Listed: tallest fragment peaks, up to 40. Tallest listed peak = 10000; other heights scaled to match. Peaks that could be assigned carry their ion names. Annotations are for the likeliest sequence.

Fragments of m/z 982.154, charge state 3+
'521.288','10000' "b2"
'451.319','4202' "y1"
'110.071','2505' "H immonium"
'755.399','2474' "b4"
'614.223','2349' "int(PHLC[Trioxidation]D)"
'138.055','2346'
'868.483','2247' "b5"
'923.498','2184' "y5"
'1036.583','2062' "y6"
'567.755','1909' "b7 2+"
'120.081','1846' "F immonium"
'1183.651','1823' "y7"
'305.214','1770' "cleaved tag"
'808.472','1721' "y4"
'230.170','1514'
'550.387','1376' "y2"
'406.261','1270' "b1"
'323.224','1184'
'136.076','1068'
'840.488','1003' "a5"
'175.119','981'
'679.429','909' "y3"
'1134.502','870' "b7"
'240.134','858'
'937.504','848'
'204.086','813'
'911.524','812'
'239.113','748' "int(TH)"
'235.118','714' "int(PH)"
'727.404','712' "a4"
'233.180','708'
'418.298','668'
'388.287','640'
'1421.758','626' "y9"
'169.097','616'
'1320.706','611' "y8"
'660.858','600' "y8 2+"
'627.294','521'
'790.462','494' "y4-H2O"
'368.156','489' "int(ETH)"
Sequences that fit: {"[TMTpro]-TDPHLC[Trioxidation]DFLETHFLDEEVK[TMTpro]": "fairly confident"}
Modifications: a TMTpro tag on the N-terminus, trioxidation on C6 and a TMTpro tag on K19; Chemical formula: C118[13C]14H200N26[15N]4O43S; Explained intensity: 78%; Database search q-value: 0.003; From protein: Ferritin light chain (FTL, P02792); Residues: 122-140; Precursor neutral mass: 2943.440 Da; Order not fixed by the main ion series: P3-H4, C6-D7, F8-E10

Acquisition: The origin of the sample is Homo sapiens. The digesting enzyme was trypsin. Instrument: Orbitrap Exploris 480, HCD.